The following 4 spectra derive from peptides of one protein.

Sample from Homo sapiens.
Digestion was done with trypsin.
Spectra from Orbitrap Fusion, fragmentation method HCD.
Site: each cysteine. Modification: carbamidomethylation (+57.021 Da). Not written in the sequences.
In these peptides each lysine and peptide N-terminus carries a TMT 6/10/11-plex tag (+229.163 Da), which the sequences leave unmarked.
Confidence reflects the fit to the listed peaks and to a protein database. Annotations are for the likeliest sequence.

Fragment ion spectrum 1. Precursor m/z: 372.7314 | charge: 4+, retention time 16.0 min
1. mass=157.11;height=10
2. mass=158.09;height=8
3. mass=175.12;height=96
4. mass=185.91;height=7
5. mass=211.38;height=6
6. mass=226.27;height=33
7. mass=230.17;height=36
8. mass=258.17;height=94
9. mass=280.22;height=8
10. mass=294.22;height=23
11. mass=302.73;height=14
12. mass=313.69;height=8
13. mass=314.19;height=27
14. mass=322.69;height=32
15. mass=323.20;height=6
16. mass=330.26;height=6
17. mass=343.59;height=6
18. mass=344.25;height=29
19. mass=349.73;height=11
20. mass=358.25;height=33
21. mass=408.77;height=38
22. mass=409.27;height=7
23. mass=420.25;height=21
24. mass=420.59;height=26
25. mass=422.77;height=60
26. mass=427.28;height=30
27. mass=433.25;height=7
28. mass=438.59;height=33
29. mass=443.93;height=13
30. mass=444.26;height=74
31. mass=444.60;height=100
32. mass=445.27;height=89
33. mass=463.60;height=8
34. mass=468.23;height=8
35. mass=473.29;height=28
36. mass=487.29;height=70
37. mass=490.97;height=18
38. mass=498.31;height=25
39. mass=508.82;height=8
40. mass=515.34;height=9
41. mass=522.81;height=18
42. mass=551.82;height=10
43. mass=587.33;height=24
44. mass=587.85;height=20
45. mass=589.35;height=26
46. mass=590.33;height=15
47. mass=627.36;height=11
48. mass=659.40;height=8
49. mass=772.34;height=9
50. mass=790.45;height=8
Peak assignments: y1 175.12, y4^2 258.17, b4^2 487.29, b3^2 422.77, tag ion 230.17, b2^2 358.25, y5^2 322.69, y3-NH3 427.28, y2-NH3 314.19, y4-NH3 498.31, b1^2 294.22, b5^2 522.81, b2-NH3^2 349.73, y5-NH3 627.36, y1-H2O 157.11, y4 515.34, y1-NH3 158.09
Candidate: KQEEALRR
Probability correct: 99%
Competing matches: none close

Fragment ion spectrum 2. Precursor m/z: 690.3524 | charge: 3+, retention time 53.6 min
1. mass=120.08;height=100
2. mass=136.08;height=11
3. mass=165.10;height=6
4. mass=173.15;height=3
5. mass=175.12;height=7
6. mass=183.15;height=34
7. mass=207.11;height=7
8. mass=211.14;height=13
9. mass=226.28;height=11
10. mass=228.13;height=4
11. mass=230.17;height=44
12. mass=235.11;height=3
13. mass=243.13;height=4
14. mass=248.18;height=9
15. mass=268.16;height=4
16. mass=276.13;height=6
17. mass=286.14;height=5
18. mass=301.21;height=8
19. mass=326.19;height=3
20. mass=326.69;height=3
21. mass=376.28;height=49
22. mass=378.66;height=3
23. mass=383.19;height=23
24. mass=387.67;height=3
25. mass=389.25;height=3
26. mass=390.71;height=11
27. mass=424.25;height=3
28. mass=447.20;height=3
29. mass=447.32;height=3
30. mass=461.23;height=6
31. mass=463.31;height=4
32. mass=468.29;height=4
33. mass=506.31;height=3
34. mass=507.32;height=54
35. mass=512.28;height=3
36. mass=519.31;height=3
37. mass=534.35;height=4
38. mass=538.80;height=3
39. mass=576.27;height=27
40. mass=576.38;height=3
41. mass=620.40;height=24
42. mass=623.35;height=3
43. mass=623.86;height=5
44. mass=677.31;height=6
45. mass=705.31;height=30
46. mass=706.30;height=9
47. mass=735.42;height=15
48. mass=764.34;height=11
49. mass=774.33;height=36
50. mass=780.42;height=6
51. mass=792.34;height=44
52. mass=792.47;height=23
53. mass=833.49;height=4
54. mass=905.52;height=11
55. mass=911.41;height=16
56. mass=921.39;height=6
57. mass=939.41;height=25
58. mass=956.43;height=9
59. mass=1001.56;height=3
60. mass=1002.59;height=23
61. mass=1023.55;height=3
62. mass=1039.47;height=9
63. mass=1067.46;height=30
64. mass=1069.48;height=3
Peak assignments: immonium F 120.08, y2 507.32, y1 376.28, tag ion 230.17, b5 792.34, b5-H2O 774.33, internal-PL-CO 183.15, b4 705.31, b7 1067.46, b3 576.27, b6 939.41, y3 620.40, y7 1002.59, internal-PLGD 383.19, a6 911.41, y4 735.42, internal-PL 211.14, y6 905.52, a5 764.34, a7 1039.47, b1 301.21, internal-SF-CO 207.11, internal-FQ 276.13, b6-H2O 921.39, a4 677.31, b2 461.23, internal-LGD 286.14, internal-PLG 268.16, internal-SF 235.11
Candidate: ACDESFQPLGDIMK
Probability correct: 99%
Competing matches: none close

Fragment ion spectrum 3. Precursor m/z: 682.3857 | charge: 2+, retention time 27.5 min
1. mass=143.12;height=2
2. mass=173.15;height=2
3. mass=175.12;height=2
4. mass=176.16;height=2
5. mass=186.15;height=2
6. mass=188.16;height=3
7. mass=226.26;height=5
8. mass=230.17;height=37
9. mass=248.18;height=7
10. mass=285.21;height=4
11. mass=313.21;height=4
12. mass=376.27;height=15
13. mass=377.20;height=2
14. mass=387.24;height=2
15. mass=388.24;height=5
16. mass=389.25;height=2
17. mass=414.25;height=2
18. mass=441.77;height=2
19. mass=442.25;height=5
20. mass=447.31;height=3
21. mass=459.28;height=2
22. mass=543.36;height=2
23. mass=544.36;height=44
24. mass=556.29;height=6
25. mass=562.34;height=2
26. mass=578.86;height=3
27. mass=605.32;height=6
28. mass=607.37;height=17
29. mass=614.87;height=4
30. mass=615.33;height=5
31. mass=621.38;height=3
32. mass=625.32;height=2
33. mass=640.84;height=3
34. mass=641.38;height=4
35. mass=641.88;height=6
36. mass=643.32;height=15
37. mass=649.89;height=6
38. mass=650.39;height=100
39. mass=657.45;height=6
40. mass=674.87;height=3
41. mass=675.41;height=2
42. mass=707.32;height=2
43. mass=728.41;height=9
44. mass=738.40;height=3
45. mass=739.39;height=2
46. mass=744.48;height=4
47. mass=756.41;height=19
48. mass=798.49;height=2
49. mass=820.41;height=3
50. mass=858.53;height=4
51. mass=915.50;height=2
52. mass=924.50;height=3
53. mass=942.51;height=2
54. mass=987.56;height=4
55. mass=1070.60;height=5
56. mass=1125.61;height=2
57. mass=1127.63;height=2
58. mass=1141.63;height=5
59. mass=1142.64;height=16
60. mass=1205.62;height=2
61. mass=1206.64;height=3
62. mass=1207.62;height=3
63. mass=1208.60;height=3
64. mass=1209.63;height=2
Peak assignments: p-CH4SO^2 650.39, y3 544.36, tag ion 230.17, b5-CH4SO 756.41, b4-CH4SO 643.32, y1 376.27, y4 657.45, b3-CH4SO 556.29, b2-CH4SO 442.25, y6 858.53, y7 987.56, y5 744.48, y2 447.31, b5 820.41, b7-CH4SO 924.50, b4 707.32, b1 377.20
Candidate: M(ox)ENSLPAK
Probability correct: 99%
Competing matches: none close

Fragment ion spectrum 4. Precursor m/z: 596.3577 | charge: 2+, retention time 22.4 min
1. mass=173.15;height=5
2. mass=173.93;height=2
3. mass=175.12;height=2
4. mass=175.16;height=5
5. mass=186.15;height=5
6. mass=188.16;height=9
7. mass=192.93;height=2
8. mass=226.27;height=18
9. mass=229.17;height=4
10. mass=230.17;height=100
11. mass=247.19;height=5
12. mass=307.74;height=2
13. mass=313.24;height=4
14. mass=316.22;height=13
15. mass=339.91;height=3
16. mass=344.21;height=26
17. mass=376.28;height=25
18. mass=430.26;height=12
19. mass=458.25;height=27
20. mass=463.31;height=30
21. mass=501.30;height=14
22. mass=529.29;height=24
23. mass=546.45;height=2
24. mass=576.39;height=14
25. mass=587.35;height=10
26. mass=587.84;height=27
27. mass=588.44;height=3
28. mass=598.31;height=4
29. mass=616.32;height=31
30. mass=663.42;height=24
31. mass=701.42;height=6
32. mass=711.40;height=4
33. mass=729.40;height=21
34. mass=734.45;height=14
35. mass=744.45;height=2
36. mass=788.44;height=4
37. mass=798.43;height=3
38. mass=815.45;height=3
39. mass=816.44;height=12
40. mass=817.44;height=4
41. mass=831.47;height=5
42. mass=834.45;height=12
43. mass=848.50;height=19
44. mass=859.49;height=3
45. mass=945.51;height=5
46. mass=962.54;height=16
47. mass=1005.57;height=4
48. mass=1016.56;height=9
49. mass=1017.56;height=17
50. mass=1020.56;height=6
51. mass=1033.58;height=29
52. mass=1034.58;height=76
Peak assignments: tag ion 230.17, b4 616.32, y2 463.31, p-NH3^2 587.84, b2 458.25, b1 344.21, y1 376.28, y4 663.42, b3 529.29, b5 729.40, y6 848.50, a3 501.30, y3 576.39, y5 734.45, a1 316.22, b6 816.44, a2 430.26, p-H2O^2 587.35, a5 701.42, y6-NH3 831.47, b5-H2O 711.40, a6 788.44, b4-H2O 598.31, b6-H2O 798.43
Candidate: NNASLSK
Probability correct: 99%
Competing matches: none close

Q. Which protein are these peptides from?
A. GRB10-interacting GYF protein 2 (GIGYF2, Q6Y7W6).

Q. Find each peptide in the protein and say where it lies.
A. MENSLPAK (414-421), ACDESFQPLGDIMK (572-585), KQEEALRR (789-796), NNASLSK (1097-1103).

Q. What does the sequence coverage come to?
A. Of 1299 residues, they cover 37 (3%).